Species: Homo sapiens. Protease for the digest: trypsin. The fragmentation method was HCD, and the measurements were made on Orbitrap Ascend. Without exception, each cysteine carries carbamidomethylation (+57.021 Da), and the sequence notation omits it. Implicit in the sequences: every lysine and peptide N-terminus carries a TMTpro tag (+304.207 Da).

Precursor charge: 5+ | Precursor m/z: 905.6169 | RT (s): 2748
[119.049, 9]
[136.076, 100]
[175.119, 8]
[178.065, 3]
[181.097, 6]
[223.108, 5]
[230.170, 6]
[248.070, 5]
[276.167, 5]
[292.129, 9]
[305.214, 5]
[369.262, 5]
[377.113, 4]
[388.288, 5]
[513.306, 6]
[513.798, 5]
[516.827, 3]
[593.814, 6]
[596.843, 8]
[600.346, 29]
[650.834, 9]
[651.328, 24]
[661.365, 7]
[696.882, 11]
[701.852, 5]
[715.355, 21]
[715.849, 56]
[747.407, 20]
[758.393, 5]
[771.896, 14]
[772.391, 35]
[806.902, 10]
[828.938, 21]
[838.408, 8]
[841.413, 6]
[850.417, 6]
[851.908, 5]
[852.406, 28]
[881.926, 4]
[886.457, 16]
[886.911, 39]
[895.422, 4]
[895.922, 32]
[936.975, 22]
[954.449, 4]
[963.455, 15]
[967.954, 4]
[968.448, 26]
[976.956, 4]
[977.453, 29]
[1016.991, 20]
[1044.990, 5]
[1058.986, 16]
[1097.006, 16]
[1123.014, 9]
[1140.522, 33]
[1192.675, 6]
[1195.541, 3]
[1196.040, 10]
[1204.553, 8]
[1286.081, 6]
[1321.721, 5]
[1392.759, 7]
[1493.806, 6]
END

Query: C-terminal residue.
R (arginine).

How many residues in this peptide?
28 amino acid residues.

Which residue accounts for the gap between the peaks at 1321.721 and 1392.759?
Delta = 71.038; match: alanine (A) (residue mass 71.037).

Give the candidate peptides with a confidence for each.
KCQ[Deamidated]CDELCSYYQSCCTDYTAECKPQVTR
How sure: 98%

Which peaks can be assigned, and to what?
136.08 imm(Y)
175.12 y1
248.07 int(CS)
276.17 y2
292.13 int(YQ)
305.21 cleaved tag
369.26 b1++
377.11 int(CTD)
513.80 b3++
516.83 y6++
593.81 b4++
596.84 y7++
600.35 y5
651.33 b5++
661.37 y8++
696.88 y9++
715.85 b6++
747.41 y10++
772.39 b7++
828.94 y11++
852.41 b8++
886.46 y12++
886.91 b9-H2O++
895.92 b9++
936.98 y13++
968.45 b10-H2O++
977.45 b10++
1016.99 y14++
1058.99 b11++
1097.01 y15++
1123.01 b12++
1140.52 y16++
1192.68 y7
1195.54 y17-H2O++
1196.04 y17-NH3++
1204.55 y17++
1286.08 y18++
1321.72 y8
1392.76 y9
1493.81 y10